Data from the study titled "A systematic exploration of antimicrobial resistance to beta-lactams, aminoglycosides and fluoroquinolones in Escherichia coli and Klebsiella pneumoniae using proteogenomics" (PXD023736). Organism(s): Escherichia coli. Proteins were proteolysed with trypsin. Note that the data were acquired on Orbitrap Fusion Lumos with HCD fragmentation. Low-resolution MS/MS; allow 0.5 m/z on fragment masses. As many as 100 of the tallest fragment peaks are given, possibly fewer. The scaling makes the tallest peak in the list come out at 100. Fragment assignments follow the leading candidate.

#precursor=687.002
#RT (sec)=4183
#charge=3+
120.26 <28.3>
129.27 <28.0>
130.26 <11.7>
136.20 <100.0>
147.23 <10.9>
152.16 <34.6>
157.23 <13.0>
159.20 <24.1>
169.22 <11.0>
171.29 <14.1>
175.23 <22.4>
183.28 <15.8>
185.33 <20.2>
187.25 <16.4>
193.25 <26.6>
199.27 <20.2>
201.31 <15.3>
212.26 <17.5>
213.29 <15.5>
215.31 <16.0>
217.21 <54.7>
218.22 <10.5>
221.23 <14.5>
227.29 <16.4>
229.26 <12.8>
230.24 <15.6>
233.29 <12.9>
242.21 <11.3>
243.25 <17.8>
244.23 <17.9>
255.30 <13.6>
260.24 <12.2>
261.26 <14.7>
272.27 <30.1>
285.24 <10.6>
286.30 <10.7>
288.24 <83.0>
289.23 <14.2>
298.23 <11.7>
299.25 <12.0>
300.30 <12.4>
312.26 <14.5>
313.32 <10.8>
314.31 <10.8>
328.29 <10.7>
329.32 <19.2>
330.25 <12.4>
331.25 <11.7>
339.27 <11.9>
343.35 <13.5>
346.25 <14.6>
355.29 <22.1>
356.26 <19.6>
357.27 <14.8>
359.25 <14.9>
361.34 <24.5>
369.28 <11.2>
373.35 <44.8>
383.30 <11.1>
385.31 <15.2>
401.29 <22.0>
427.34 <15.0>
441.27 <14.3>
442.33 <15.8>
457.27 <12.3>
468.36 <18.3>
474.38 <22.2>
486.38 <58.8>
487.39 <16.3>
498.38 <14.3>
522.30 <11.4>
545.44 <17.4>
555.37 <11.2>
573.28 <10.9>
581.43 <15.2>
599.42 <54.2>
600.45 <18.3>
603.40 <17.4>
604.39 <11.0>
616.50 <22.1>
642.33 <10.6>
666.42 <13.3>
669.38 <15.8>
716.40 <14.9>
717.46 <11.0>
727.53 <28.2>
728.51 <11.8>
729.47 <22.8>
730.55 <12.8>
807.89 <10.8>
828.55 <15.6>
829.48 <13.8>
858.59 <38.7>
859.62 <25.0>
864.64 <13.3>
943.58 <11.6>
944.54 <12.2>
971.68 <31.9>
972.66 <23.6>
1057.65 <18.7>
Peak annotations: 120.26 -> imm F; 136.20 -> imm Y; 157.23 -> y1-H2O; 159.20 -> imm W; 175.23 -> y1; 272.27 -> y2; 355.29 -> y3-H2O; 373.35 -> y3; 441.27 -> b4; 468.36 -> y4-H2O; 486.38 -> y4; 487.39 -> y4 iso1; 581.43 -> y5-H2O; 599.42 -> y5; 600.45 -> y5 iso1; 616.50 -> b10 2+; 727.53 -> y6; 728.51 -> y6 iso1; 828.55 -> y7; 943.58 -> y8; 1057.65 -> y9
Match: GYYGWDFINDTQILTPR
Certainty: high, 99%
Modifications: none | Theoretical neutral mass: 2057.9847 Da | Bond coverage: 10 of 16 | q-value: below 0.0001 | Taxon: Escherichia coli | Order not fixed by the main ion series: G1-G4, W5-I8